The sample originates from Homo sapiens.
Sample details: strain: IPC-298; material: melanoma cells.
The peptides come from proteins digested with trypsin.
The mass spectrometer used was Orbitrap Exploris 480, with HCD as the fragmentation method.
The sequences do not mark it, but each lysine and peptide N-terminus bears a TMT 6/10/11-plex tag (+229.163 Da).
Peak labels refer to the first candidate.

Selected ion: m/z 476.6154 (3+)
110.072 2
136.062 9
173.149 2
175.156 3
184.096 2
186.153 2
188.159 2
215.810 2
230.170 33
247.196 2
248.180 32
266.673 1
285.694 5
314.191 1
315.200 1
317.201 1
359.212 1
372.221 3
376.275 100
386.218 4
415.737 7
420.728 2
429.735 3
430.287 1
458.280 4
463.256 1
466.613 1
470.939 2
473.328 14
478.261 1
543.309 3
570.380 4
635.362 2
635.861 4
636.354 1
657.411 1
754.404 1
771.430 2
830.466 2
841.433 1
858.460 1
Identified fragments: 376.275 -> y(1) +K | 473.328 -> y(2) +P | 570.380 -> y(3) +P | 285.694 -> y(3)^2 | 657.411 -> y(4) +S | 771.430 -> b(4) | 386.218 -> b(4)^2 | 858.460 -> b(5) +S | 429.735 -> b(5)^2 | 478.261 -> b(6)^2 +P | 754.404 -> b(4)-NH3 | 841.433 -> b(5)-NH3 | 420.728 -> b(5)-H2O^2 | 830.466 -> a(5) | 470.939 -> precursor-NH3^3 | 110.072 -> imm(H) | 230.170 -> intact tag
Candidate peptides: {"QYLHSPPK": "30%", "other": "70%"}